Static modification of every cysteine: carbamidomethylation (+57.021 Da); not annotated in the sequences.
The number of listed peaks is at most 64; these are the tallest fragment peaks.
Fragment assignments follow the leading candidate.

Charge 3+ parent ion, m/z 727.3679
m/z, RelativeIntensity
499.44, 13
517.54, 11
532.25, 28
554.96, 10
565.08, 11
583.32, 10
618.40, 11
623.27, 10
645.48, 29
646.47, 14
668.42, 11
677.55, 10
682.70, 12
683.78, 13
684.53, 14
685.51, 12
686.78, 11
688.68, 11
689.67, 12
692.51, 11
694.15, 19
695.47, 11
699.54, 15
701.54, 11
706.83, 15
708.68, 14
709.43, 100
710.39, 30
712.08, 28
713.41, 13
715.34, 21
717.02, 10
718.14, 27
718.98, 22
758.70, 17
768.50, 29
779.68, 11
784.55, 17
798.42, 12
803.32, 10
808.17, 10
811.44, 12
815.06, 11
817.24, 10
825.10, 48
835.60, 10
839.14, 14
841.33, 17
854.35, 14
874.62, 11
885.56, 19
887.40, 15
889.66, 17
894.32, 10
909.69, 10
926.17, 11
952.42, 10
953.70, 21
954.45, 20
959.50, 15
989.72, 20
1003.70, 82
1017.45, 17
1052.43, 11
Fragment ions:
532.25 y4
645.48 y5 +L
887.40 y7 +EI
565.08 y9^2 +LQ
779.68 y14^2
623.27 b5
1052.43 b10
583.32 b11^2 +L
712.08 b13^2 +QE
768.50 b14^2 +I
825.10 b15^2 +L
889.66 b16^2 +E
1003.70 b18^2 +EV
646.47 y5+i
Call: YNVMDASATVLQEILEEVR
Confidence in the match: probable
Modifications: none
Share of listed intensity explained: 30%
Bond coverage: 9 of 18
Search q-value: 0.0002
Source protein: UspA domain-containing protein (CGI_10004734, K1PKQ0)
Position in protein: 45-63
Taxon: Magallana gigas
Measured neutral mass: 2179.082 Da
Residues the ladder does not order: Y1-D5, A6-V10, E17-V18

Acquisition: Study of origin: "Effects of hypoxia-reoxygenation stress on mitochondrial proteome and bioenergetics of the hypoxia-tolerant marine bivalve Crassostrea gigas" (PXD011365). Organism: Magallana gigas. The peptides come from proteins digested with trypsin. The fragment scans are low resolution (about ±0.5 m/z).